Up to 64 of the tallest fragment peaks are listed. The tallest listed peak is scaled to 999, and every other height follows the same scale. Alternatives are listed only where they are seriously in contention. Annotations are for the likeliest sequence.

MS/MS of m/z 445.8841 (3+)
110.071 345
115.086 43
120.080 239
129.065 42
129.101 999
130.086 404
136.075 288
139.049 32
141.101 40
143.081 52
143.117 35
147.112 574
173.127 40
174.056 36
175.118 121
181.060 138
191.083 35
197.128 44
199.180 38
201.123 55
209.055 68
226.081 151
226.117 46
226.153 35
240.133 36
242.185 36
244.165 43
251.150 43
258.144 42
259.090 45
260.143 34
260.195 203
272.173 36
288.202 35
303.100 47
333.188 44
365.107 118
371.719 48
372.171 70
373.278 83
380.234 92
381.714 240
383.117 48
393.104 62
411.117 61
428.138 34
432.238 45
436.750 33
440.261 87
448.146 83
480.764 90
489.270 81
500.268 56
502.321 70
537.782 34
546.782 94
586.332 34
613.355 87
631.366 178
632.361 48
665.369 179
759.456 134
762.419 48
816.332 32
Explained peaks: 147.112 (y1), 260.195 (y2), 373.278 (y3), 502.321 (y4), 631.366 (y5), 759.456 (y6), 380.234 (y6++), 489.270 (y8++), 546.782 (y9++), 129.101 (y1-H2O), 130.086 (y1-NH3), 242.185 (y2-H2O), 613.355 (y5-H2O), 371.719 (y6-NH3++), 436.750 (y7-H2O++), 537.782 (y9-H2O++), 226.081 (b2-H2O), 428.138 (b4-H2O), 448.146 (NDSM internal), 500.268 (KEEL internal)
Best candidate: ENDSMKEELLK [99%]
Calculated monoisotopic mass: 1334.6388 Da; Intensity explained: 51%; Backbone bonds with an ion: 8 of 10; Neutral mass: 1334.630 Da; Order taken from the database: E1-N2, S4-M5

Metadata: Origin (species): Homo sapiens. Experimental condition: strain: A549; material: cell lysate immunoprecipitate; extract: anti-FLAG immunoprecipitation. Digested with trypsin. Spectra were recorded on Orbitrap Exploris 480 using HCD fragmentation.